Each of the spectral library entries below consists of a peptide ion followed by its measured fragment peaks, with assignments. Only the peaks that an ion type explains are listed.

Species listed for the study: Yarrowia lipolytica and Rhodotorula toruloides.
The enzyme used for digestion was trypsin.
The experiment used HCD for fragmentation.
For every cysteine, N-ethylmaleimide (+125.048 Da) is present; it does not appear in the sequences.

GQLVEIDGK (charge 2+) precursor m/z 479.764
- mz:129.101 int:5 "y(1)-H2O"
- mz:130.086 int:2 "y(1)-NH3"
- mz:147.112 int:3 "y(1)"
- mz:158.092 int:3 "a(2)"
- mz:169.060 int:39 "b(2)-NH3"
- mz:185.164 int:6 "internal LV-CO"
- mz:186.086 int:74 "b(2)"
- mz:201.123 int:2 "internal VE-CO"
- mz:204.133 int:21 "y(2)"
- mz:213.159 int:4 "internal LV"
- mz:229.117 int:4 "internal VE"
- mz:282.144 int:5 "b(3)-NH3"
- mz:299.171 int:21 "b(3)"
- mz:301.151 int:1 "y(3)-H2O"
- mz:319.160 int:20 "y(3)"
- mz:324.191 int:3 "internal LVE-H2O"
- mz:330.682 int:2 "y(6)++"
- mz:340.152 int:1 "internal EID-H2O"
- mz:342.202 int:7 "internal LVE"
- mz:358.161 int:1 "internal EID"
- mz:370.244 int:2 "a(4)"
- mz:387.223 int:3 "y(7)++"
- mz:398.236 int:1 "b(4)"
- mz:432.244 int:18 "y(4)"
- mz:442.248 int:6 "y(8)-H2O++"
- mz:457.225 int:2 "internal VEID"
- mz:471.250 int:4 "precursor-NH3++"
- mz:543.277 int:9 "y(5)-H2O"
- mz:561.288 int:51 "y(5)"
- mz:642.345 int:2 "y(6)-H2O"
- mz:660.356 int:77 "y(6)"
- mz:755.425 int:3 "y(7)-H2O"
- mz:773.440 int:100 "y(7)"
- mz:884.475 int:3 "y(8)-NH3"
Confidence in the match: 0.99